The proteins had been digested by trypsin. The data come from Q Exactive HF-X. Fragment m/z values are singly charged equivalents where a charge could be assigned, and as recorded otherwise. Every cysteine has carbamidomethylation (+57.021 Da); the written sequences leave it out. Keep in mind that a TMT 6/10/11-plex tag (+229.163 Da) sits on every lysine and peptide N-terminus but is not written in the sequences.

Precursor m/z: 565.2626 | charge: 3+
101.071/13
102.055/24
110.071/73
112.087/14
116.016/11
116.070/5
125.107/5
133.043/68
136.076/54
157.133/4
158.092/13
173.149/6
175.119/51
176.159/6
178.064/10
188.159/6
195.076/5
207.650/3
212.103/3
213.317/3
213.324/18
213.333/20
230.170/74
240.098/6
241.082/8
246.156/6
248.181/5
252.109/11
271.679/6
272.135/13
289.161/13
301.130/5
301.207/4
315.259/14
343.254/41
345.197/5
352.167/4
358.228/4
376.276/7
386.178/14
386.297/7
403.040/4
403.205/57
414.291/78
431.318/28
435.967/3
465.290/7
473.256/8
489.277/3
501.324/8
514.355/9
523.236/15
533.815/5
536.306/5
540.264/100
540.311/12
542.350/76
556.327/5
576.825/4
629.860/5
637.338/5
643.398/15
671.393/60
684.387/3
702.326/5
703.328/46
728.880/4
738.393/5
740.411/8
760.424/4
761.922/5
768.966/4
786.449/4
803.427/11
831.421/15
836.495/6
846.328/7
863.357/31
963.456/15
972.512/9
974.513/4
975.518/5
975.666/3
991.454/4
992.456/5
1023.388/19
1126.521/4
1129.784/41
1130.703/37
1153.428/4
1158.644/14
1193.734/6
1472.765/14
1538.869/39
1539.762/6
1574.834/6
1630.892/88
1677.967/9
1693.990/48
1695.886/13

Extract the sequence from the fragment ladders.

The precursor, m/z 565.2626 with charge state 3+, has neutral mass 1692.766 Da.

The y series goes from the C-terminus, and its starting value is water plus a proton (19.018):
y1 175.119: +156.101 = R
y2 289.161: +114.042 = N
y3 403.205: +114.044 = N
y4 540.264: +137.059 = H
y5 703.328: +163.064 = Y
y6 863.357: +160.029 = C(+57.02)
y7 1023.388: +160.031 = C(+57.02)
From the final y ion to the whole peptide (MH+): 670.39 = an unassigned stretch

Start at 1.007 (a proton) and follow the b series from the N-terminus:
b1 343.254: +342.247 = L/I with the terminal +229.16
b2 414.291: +71.037 = A
b3 542.350: +128.059 = Q
b4 671.393: +129.043 = E
b5 831.421: +160.028 = C(+57.02)
b6 991.454: +160.033 = C(+57.02)

The peptide LAQECCYHNNR is the match, with a theoretical mass of 1692.766 Da. The mass differences alone cannot distinguish L from I.

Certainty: firm
Matched peaks:
- 175.12: y1
- 289.16: y2
- 403.21: y3
- 540.26: y4
- 703.33: y5
- 352.17: y5²⁺
- 863.36: y6
- 1023.39: y7
- 343.25: b1
- 414.29: b2
- 542.35: b3
- 671.39: b4
- 831.42: b5
- 991.45: b6
- 158.09: y1-NH3
- 272.14: y2-NH3
- 386.18: y3-NH3
- 523.24: y4-NH3
- 846.33: y6-NH3
- 315.26: a1
- 386.30: a2
- 514.36: a3
- 643.40: a4
- 803.43: a5
- 963.46: a6
- 252.11: int(HN)
- 301.13: int(YH)
- 101.07: Q immonium
- 102.06: E immonium
- 110.07: H immonium
- 112.09: R-NH3 immonium
- 133.04: C(cam) immonium
- 136.08: Y immonium
- 230.17: whole tag
- 992.46: b6 13C